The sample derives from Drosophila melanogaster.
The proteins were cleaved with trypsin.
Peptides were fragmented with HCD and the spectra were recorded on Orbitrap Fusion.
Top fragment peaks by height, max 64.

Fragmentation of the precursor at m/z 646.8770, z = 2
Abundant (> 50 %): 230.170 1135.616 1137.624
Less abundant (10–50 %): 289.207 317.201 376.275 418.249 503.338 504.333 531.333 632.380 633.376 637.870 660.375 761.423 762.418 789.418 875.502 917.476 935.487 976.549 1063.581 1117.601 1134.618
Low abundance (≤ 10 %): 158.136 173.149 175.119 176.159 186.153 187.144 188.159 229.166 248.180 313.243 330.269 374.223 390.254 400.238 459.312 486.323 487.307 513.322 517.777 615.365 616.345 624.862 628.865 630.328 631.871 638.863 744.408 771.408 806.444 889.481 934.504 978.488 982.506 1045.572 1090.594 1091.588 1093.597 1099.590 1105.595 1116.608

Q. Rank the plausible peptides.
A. [TMT6plex]-STLEEQK[TMT6plex]
Confidence: secure, 99%

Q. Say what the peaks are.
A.
tag ion	230.170
b4	660.375
b5	789.418
y1	376.275
y2	504.333
y3	633.376
b2	418.249
y4	762.418
b1	317.201
b3	531.333
b6	917.476
y6	976.549
y5	875.502
precursor-H2O++	637.870
a3	503.338
a1	289.207
a5	761.423
a4	632.380
a2	390.254
y2-NH3	487.307
a6	889.481
b2-H2O	400.238
y3-H2O	615.365
y4-H2O	744.408
b3-H2O	513.322
y2-H2O	486.323
y3-NH3	616.345
b5-H2O	771.408

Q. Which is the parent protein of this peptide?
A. Coatomer subunit alpha (alphaCOP, O77285), residues 1086 to 1092.